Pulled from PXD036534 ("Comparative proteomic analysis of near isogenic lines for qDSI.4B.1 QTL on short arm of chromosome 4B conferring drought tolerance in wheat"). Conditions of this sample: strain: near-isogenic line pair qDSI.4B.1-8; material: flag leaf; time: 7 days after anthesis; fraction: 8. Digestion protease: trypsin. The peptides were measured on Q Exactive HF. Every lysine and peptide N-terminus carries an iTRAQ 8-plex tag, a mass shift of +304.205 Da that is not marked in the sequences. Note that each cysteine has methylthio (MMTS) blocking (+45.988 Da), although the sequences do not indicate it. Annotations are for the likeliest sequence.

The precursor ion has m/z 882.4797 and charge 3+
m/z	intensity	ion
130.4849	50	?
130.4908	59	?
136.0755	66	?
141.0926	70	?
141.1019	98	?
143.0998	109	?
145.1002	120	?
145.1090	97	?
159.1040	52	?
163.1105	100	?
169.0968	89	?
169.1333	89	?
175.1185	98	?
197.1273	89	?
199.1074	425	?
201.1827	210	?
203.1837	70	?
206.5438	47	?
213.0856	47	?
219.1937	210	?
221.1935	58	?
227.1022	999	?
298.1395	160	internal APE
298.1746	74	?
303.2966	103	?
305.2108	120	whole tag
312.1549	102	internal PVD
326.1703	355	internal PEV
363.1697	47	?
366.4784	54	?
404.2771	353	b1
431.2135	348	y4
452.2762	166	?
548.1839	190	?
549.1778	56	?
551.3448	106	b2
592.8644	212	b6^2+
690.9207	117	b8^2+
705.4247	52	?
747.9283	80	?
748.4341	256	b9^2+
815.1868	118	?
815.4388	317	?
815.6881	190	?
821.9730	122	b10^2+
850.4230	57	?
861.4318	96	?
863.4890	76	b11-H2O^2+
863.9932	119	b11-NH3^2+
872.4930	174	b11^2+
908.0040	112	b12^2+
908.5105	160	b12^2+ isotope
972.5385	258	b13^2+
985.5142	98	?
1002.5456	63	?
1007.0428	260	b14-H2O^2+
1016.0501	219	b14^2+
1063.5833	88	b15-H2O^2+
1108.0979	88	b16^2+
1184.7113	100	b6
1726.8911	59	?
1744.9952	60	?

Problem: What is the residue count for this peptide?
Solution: Length: 20 residues.

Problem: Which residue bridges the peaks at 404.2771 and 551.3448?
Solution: The step is 147.0677; phenylalanine (F) has residue mass 147.0684 and matches it.

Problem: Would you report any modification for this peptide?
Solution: No, nothing to report.

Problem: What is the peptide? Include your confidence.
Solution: VFSGGKPVDFTAESIAPEVS
Probability correct: 99%
Other candidates: -

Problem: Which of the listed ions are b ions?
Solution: b1, b2, b6, b8, b9, b10, b11, b12, b13, b14 and b16.